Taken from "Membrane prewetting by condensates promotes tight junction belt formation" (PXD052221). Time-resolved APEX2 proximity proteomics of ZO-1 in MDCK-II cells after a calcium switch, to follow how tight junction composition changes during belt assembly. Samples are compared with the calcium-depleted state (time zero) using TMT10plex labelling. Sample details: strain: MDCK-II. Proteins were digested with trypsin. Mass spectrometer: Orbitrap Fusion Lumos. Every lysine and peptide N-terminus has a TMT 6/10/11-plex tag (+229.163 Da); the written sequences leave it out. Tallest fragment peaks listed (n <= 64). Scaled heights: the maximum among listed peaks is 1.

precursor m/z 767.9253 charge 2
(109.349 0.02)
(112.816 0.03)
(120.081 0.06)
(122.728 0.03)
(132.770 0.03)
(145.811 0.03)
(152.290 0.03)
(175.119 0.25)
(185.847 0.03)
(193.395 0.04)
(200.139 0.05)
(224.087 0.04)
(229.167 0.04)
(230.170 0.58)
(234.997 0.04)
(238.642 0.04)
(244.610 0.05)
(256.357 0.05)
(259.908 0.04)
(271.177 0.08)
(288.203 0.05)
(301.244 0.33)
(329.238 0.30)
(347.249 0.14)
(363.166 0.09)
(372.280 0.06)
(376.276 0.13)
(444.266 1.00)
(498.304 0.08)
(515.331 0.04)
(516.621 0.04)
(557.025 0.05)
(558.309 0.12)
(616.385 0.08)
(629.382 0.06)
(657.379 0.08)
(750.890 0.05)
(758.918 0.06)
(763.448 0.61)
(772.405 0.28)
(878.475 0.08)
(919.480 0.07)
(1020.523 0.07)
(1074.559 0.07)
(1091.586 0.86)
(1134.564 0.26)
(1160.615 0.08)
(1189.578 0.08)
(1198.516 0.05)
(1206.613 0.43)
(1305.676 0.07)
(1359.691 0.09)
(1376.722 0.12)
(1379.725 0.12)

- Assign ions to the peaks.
  175.12 -> y1 +R, 288.20 -> y2 +I, 515.33 -> y4 +NI, 616.39 -> y5 +T, 763.45 -> y6 +F, 878.48 -> y7 +D, 1091.59 -> y9 +NV, 1206.61 -> y10 +N[Deamidated], 329.24 -> b1 +V, 444.27 -> b2 +N[Deamidated], 558.31 -> b3 +N, 657.38 -> b4 +V, 772.41 -> b5 +D, 919.48 -> b6 +F, 1020.52 -> b7 +T, 1134.56 -> b8 +N, 271.18 -> y2-NH3, 498.30 -> y4-NH3, 1074.56 -> y9-NH3, 1189.58 -> y10-NH3, 301.24 -> a1, 629.38 -> a4, 758.92 -> parent-H2O 2+, 363.17 -> internal-FTN, 120.08 -> F immonium, 230.17 -> whole tag

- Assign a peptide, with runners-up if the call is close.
  VN[Deamidated]NVDFTNIIR - 0.99